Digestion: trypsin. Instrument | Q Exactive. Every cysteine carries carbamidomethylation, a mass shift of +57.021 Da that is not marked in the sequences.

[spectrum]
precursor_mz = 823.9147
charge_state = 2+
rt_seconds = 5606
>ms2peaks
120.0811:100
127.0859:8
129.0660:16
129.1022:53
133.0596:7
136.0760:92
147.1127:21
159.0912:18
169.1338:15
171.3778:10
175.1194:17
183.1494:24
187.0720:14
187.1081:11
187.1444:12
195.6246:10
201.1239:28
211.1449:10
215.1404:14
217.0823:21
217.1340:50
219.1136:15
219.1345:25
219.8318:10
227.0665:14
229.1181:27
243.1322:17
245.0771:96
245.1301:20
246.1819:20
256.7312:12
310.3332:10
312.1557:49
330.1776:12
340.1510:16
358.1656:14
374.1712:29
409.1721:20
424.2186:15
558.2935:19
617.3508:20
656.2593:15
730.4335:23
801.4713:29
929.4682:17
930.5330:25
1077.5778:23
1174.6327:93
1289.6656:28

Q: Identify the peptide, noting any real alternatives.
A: EDIDPFEAIIEEVK [99%]

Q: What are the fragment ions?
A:
- Imm-F, 120.0811
- y1-H2O, 129.1022
- y1, 147.1127
- internal DI-CO, 201.1239
- internal IE-CO, 215.1404
- a2, 217.0823
- internal PF-CO, 217.1340
- b2-H2O, 227.0665
- internal DI, 229.1181
- internal IE, 243.1322
- b2, 245.0771
- internal PF, 245.1301
- y2, 246.1819
- b3-H2O, 340.1510
- b3, 358.1656
- internal PFE, 374.1712
- internal PFEAI, 558.2935
- y5, 617.3508
- y6, 730.4335
- y7, 801.4713
- y9, 1077.5778
- y10, 1174.6327
- y11, 1289.6656

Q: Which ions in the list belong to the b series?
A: b2 and b3.

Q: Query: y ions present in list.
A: y1, y2, y5, y6, y7, y9, y10 and y11.

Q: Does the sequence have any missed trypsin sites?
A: None were missed.